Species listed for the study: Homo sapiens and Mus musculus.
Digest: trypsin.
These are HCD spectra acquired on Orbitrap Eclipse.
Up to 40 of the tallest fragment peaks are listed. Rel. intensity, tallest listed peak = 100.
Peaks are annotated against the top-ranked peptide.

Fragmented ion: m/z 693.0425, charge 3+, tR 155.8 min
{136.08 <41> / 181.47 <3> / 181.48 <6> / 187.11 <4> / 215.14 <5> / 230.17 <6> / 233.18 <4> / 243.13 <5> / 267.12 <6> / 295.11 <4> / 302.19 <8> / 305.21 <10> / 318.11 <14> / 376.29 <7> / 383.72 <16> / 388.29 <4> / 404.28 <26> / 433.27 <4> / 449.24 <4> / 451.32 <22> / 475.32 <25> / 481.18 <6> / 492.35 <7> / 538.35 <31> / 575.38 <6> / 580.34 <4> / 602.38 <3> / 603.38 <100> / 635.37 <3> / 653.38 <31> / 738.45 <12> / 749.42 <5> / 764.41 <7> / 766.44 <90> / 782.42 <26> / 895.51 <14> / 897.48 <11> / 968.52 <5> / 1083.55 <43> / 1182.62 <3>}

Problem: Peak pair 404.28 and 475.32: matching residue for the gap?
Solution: They sit 71.04 apart, and that matches alanine (A) (residue mass 71.04).

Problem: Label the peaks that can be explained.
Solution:
- 451.32: y1+ +K(tmtpro)
- 538.35: y2+ +S
- 653.38: y3+ +D
- 782.42: y4+ +E
- 895.51: y5+ +L
- 404.28: b1+ +(tmtpro)-V
- 475.32: b2+ +A
- 603.38: b3+ +Q
- 766.44: b4+ +Y
- 897.48: b5+ +M
- 968.52: b6+ +A
- 1083.55: b7+ +D
- 1182.62: b8+ +V
- 635.37: y3-H2O+
- 764.41: y4-H2O+
- 749.42: b4-NH3+
- 376.29: a1+
- 575.38: a3+
- 738.45: a4+
- 215.14: internal LE-CO
- 243.13: internal LE
- 267.12: internal YM-CO
- 295.11: internal YM
- 318.11: internal MAD
- 481.18: internal YMAD
- 136.08: imm(Y)
- 305.21: cleaved tag

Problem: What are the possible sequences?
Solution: (tmtpro)-VAQYMADVLEDSK(tmtpro), 0.99

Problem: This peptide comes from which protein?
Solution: V-type proton ATPase subunit C 1 (ATP6V1C1, P21283, Homo sapiens), residues 72 to 84 (not unique: other genes encoding it, 1).